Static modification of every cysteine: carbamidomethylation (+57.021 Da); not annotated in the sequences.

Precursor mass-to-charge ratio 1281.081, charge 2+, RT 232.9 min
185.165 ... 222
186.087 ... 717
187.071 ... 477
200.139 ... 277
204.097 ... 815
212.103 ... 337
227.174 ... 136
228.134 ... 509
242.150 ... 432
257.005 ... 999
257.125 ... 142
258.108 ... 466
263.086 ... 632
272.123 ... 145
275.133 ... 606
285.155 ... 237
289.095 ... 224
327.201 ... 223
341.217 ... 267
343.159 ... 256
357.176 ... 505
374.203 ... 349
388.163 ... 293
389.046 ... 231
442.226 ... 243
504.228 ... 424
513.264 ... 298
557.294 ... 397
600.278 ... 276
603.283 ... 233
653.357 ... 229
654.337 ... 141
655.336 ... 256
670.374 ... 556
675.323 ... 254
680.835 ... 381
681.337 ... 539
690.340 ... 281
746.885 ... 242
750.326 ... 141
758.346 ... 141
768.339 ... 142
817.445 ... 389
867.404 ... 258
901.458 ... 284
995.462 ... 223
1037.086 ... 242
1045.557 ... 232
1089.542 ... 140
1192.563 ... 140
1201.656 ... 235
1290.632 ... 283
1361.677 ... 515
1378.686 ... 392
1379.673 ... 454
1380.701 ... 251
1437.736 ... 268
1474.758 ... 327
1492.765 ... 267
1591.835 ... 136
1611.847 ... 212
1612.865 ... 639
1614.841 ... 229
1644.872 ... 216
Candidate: MVTYCLVAGGTGPMDEYLVAGIDE
Confidence in the match: low, 60%
Next best: something else - low, 40%
Assigned peaks: 263.09 = y2 | 504.23 = y5 | 750.33 = b6-H2O | 768.34 = b6 | 867.40 = b7 | 995.46 = b9

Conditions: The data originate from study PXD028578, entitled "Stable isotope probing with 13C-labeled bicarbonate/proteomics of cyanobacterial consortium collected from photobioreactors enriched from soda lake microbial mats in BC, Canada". Sample details: organism: cyanobacterial consortium (Candidatus Phormidium alkaliphilum with heterotrophic bacteria); material: cell pellet; treatment: 13C-bicarbonate (2% 13C); setting: stirred photobioreactor, 16:8 h light:dark. Proteolysis: trypsin. The instrument was Q Exactive, and the fragmentation method was HCD.